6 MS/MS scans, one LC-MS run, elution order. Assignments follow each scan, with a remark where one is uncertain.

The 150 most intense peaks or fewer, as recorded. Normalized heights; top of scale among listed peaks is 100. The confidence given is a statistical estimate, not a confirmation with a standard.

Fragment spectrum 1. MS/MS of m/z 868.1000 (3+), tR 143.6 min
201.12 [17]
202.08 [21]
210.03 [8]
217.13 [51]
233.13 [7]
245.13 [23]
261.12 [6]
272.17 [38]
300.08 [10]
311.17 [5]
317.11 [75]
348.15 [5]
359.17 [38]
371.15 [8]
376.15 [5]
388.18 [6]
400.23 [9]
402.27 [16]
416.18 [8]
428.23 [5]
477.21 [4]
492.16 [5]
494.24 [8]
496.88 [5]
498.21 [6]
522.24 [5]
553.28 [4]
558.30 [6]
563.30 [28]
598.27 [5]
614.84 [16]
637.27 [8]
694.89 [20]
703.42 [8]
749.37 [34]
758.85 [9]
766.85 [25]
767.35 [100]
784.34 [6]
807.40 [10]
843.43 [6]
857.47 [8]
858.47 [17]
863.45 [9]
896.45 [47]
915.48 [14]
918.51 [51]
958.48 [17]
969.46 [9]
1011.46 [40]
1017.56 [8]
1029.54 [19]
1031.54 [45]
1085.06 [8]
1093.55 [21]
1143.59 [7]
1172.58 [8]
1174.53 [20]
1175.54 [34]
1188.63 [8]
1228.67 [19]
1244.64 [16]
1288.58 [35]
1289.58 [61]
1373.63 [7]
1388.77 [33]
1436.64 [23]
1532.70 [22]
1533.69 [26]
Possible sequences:
#1 SNDVEAFLLHC[+57.0215]SPNVGSAAMVAAIK selected as M+1 (confidence 0.90)
Monoisotopic mass: 2600.2727 Da
Protein: COP9 signalosome complex subunit 3 (csn-3, Q9N425)
Precursor neutral mass: 2601.278 Da (M+1 peak)
Identified fragments: b2 at 202.08 | b3-NH3 at 300.08 | internal-PNV at 311.17 | b3 at 317.11 | internal-EAF at 348.15 | a4 at 388.18 | y4 at 402.27 | b4 at 416.18 | internal-LHC[+57.0215]S at 498.21 | y13^2 at 614.84 | y7 at 703.42 | b14-NH3^2 at 784.34 | y17^2 at 863.45 | y10 at 918.51 | y11 at 1017.56 | y21-NH3^2 at 1085.06 | y21^2 at 1093.55 | y13 at 1228.67 | b12 at 1373.63

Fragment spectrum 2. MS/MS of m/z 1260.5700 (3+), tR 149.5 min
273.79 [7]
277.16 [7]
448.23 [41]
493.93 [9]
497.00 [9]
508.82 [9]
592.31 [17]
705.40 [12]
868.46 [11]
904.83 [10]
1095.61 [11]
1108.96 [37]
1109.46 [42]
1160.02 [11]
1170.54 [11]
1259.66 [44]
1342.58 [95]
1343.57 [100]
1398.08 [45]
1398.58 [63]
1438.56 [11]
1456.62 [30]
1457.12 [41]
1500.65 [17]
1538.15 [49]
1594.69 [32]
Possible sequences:
#1 APIYFIYVQ[+0.9840]PSPADGC[+57.0215]NSSPDNSAYRDMVDMAAR (confidence 0.60)
#2 other (confidence 0.40)
Precursor neutral mass: 3778.688 Da
Identified fragments: internal-IY at 277.16 | y4 at 448.23 | b5 at 592.31 | b6 at 705.40 | b7 at 868.46 | y20^2 at 1108.96 | y20^2 M+1 at 1109.46 | y26-H2O^2 at 1398.08 | y26-H2O^2 M+1 at 1398.58 | y27^2 at 1456.62 | y27^2 M+1 at 1457.12 | y28^2 at 1538.15 | y29^2 at 1594.69

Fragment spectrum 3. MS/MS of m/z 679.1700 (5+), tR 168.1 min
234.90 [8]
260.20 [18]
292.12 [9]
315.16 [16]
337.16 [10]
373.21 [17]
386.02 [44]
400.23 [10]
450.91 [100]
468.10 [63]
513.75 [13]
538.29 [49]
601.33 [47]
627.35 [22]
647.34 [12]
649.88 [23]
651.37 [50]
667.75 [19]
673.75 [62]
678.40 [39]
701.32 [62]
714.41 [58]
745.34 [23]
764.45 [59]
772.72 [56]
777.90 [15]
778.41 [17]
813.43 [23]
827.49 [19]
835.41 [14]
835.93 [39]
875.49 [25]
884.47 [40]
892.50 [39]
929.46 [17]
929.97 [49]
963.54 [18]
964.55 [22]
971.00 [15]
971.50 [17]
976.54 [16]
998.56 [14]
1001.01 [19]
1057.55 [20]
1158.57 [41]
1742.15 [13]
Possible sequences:
#1 KSTAGVGLISPPPHHDIYSIEDLAQLIYDLK selected as M+1 (confidence 0.90)
Monoisotopic mass: 3389.7871 Da
Protein: glutamate synthase (NADH) (CELE_W07E11.1, K8F7V7)
Precursor neutral mass: 3390.814 Da (M+1 peak)
Identified fragments: y2 at 260.20 | y4 at 538.29 | b7 at 601.33 | y5 at 651.37 | b8 at 714.41 | y6 at 764.45 | b9 at 827.49 | y7-NH3 at 875.49 | y7 at 892.50 | y8 at 963.54 | b19-NH3^2 at 971.00 | b19-NH3^2 M+1 at 971.50

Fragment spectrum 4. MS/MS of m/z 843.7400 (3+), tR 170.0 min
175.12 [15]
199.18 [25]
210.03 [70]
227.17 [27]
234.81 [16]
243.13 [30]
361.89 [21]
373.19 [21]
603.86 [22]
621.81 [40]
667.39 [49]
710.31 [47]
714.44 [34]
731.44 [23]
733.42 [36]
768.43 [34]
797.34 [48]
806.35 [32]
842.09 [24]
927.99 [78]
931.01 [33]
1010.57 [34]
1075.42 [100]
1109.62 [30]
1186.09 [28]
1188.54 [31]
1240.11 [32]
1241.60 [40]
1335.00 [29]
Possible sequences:
#1 LLFLMHNWADVLDYSSSTMER selected as M+1 (confidence 0.90)
Monoisotopic mass: 2527.1876 Da
Protein: Cysteine--tRNA ligase, cytoplasmic (cars-1, O76618)
Precursor neutral mass: 2528.198 Da (M+1 peak)
Identified fragments: y1 at 175.12 | a2 at 199.18 | b2 at 227.17 | y6 at 710.31 | y7 at 797.34 | y9 at 1075.42 | b10 at 1241.60

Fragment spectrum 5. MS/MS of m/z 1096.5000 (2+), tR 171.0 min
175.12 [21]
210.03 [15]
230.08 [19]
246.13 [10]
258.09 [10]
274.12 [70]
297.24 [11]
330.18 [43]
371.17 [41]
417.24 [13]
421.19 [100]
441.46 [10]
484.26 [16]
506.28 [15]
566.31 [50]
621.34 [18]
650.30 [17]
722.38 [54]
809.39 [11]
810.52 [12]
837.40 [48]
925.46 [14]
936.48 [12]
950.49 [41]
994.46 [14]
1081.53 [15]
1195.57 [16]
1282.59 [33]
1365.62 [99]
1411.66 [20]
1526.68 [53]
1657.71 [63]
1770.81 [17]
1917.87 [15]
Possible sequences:
#1 LC[+57.0215]FIMDESNMLDTGFLER selected as M+1 (confidence 0.99)
Monoisotopic mass: 2189.9795 Da
Protein: Dynein heavy chain, cytoplasmic (dhc-1, Q19020)
Precursor neutral mass: 2190.985 Da (M+1 peak)
Identified fragments: y1 at 175.12 | a2 at 246.13 | b2 at 274.12 | y3 at 417.24 | b3 at 421.19 | y5 at 621.34 | y6 at 722.38 | y7 at 837.40 | y8 at 950.49 | y9 at 1081.53 | y10 at 1195.57 | y11 at 1282.59 | y12 at 1411.66 | y13 at 1526.68 | y14 at 1657.71 | y15 at 1770.81 | y16 at 1917.87

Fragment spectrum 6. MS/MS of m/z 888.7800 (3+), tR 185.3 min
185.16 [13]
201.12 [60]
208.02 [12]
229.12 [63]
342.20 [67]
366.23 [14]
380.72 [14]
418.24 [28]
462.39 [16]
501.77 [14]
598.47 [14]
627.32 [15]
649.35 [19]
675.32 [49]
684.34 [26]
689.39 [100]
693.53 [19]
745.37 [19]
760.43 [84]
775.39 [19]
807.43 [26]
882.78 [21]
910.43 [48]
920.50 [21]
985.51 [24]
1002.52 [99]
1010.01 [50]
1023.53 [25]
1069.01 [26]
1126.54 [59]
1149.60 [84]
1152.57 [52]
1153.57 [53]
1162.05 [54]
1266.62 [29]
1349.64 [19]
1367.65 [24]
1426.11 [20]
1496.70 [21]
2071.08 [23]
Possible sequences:
#1 DLLATMHQIENTFFNQASAIKDR selected as M+1 (confidence 0.99)
Monoisotopic mass: 2662.3173 Da
Protein: NadR/Ttd14 AAA domain-containing protein (unc-132, O01619)
Precursor neutral mass: 2663.318 Da (M+1 peak)
Identified fragments: a2 at 201.12 | b2 at 229.12 | b3 at 342.20 | y7^2 at 380.72 | y3 at 418.24 | y9^2 at 501.77 | b6-H2O at 627.32 | b12-H2O^2 at 675.32 | b12^2 at 684.34 | y6 at 689.39 | y7 at 760.43 | precursor-NH3^3 at 882.78 | b8 at 910.43 | y9-NH3 at 985.51 | y9 at 1002.52 | y17^2 at 1010.01 | b9 at 1023.53 | y10 at 1149.60 | b10 at 1152.57 | b10 M+1 at 1153.57 | b11 at 1266.62 | b12-H2O at 1349.64 | b12 at 1367.65 | b13-H2O at 1496.70

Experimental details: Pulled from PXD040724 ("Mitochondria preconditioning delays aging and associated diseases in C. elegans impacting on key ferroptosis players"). Organism of origin: Caenorhabditis elegans. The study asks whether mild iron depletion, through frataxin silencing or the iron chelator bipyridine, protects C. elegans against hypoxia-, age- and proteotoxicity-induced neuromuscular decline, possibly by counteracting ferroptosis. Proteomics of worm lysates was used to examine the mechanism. Sample conditions: material: whole worms; extract: tryptic digest of worm lysate. Proteins were subjected to digestion with trypsin. For these measurements the instrument was Q Exactive.